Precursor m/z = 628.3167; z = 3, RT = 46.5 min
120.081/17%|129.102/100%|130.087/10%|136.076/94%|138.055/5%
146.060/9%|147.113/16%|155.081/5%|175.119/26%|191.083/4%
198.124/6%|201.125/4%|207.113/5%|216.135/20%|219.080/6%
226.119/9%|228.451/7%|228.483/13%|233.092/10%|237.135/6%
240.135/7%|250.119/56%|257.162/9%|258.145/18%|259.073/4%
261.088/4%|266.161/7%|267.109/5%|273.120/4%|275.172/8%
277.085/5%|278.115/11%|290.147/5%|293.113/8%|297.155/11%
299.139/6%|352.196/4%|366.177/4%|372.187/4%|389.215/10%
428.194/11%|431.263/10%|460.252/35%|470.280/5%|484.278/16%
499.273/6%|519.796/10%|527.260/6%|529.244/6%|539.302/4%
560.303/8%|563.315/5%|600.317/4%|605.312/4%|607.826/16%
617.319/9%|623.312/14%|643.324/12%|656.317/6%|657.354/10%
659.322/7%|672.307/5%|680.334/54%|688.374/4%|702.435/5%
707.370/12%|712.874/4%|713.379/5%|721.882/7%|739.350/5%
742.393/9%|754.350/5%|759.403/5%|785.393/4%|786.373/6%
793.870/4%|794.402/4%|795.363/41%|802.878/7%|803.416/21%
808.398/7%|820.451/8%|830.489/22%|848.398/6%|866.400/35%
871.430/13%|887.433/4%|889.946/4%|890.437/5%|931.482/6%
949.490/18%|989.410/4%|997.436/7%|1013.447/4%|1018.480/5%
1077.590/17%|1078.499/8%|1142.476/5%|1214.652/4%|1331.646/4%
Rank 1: NYYEVHKELFEGVQK
Estimated confidence: 99%
Elemental formula: C87H127N21O26
Precursor mass error: +1.1 ppm
Matched intensity: 45%
Backbone bonds with an ion: 12 of 14
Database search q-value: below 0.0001
From protein: Protein regulator of cytokinesis 1 (PRC1, O43663)
Position in protein: 343-357
Observed mass: 1881.928 Da
Residues whose order the peaks leave open: N1-Y2, G12-V13
Fragment matches:
120.081 → immonium F
129.102 → y_1-H2O
130.087 → y_1-NH3
136.076 → immonium Y
147.113 → y_1
216.135 → y_4++
250.119 → a_2
257.162 → y_2-H2O
258.145 → y_2-NH3
261.088 → b_2-NH3
275.172 → y_2
278.115 → b_2
366.177 → int EVH
431.263 → y_4
539.302 → y_9++
560.303 → y_5
607.826 → y_10++
657.354 → y_11++
707.370 → y_6
712.874 → y_12-H2O++
713.379 → y_12-NH3++
721.882 → y_12++
794.402 → y_13-H2O++
803.416 → y_13++
820.451 → y_7
931.482 → y_8-H2O
949.490 → y_8
1077.590 → y_9
1214.652 → y_10
Probable co-eluting peptide: SKPGAAM[Oxidation]VEMADGYAVDR (3+, m/z 628.63): y_1 175.119, y_2 290.147, y_3 389.215, y_4 460.252, y_5 623.312, y_6 680.334, y_7 795.363, y_8 866.400, b_9 887.433, y_9 997.436

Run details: Organism(s): Homo sapiens. Experimental condition: strain: HEK-293T; material: nuclear extract; extract: mNeonGreen-Trap immunoprecipitation. Protein digestion was performed with trypsin. Fragment spectra were generated by HCD and measured on Orbitrap Exploris 480.